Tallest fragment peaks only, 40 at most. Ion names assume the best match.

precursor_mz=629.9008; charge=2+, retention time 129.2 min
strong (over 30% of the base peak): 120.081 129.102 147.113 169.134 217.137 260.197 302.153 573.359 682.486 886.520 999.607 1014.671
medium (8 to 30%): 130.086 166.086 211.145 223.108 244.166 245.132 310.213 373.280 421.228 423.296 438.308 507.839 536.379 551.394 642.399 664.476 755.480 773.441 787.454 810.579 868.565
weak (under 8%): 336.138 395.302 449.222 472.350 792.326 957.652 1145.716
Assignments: y1-H2O 129.102; a2 217.137; y6 682.486; y1 147.113; y9 1014.671; immonium F 120.081; b8 886.520; y10 2+ 573.359; b9 999.607; y2 260.197; b3 302.153; y1-NH3 130.086; b2 245.132; y9 2+ 507.839; internal PLV 310.213; internal PLVL 423.296; y7 810.579; b7 787.454; y3 373.280; a4 421.228; internal PLVLL 536.379; internal PL 211.145; internal KPLV 438.308; y10 1145.716; y4 472.350; y8 957.652; internal MGF 336.138; b4 449.222
Ranked matches: {"LMGFKPLVLLK": "99%"}
Monoisotopic mass: 1257.7883 Da | Mass error: -1.0 ppm | Matched intensity: 82% | Source protein: X-ray repair cross-complementing protein 6 (XRCC6, P12956) | Protein positions: 347-357 | Precursor neutral mass: 1257.787 Da | Specificity: one end was not made by the enzyme | Residues whose order the peaks leave open: P6-L7

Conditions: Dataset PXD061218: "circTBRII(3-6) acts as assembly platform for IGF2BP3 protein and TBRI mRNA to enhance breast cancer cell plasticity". The sample analysed here came from Homo sapiens. Sample details: strain: MDA-MB-231; material: cell lysate; extract: RNA pull-down with biotinylated antisense probe, on-bead tryptic digest. The protein sample was treated with trypsin for digestion. MS/MS on Orbitrap Exploris 480, fragmentation by HCD.